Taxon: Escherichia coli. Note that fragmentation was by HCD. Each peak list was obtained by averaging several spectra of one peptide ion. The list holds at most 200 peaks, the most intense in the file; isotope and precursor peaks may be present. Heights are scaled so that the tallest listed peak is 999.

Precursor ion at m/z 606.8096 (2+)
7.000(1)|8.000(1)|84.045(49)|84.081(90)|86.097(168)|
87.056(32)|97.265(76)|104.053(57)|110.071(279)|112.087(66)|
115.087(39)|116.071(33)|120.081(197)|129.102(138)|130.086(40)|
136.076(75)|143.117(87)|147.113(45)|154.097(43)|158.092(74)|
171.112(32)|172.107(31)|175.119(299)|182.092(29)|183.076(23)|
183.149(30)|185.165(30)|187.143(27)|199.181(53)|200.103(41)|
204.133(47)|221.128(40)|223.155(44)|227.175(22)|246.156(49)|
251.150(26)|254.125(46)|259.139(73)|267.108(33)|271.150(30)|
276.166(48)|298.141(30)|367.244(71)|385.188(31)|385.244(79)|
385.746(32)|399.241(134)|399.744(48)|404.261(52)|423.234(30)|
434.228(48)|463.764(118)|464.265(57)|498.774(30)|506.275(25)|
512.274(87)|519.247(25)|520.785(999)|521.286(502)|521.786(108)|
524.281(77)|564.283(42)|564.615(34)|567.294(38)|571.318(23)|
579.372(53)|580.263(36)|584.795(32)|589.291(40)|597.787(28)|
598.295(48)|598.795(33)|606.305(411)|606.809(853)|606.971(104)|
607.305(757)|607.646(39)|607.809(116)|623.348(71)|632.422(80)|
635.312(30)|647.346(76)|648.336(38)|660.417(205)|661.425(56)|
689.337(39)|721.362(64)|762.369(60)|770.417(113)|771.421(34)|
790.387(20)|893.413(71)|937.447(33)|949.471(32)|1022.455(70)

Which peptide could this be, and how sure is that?
1. GDNRFVTFTR [almost certain]

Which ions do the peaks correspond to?
m/z 87.06: immonium N
m/z 112.09: immonium R-NH3
m/z 120.08: immonium F
m/z 158.09: y1-NH3+
m/z 175.12: y1+
m/z 259.14: y2-NH3+
m/z 271.15: NR internal
m/z 276.17: y2+
m/z 423.23: y3+
m/z 463.76: y7++
m/z 464.27: y7++ M+1
m/z 506.28: y4-H2O+
m/z 512.27: y8-NH3++
m/z 520.79: y8++
m/z 521.29: y8++ M+1
m/z 521.79: y8++ M+2
m/z 524.28: y4+
m/z 598.30: precursor-NH3++
m/z 598.80: precursor-NH3++ M+1
m/z 606.81: precursor++
m/z 607.31: precursor++ M+1
m/z 607.81: precursor++ M+2
m/z 623.35: y5+
m/z 689.34: b6+
m/z 770.42: y6+
m/z 771.42: y6+ M+1
m/z 790.39: b7+
m/z 937.45: b8+

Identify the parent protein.
Protein/nucleic acid deglycase 2 (yhbO, P45470), residues 82 to 91.

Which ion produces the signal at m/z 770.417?
m/z 770.417 is due to y6+, that is, the last 6 residues (FVTFTR), charge 1+.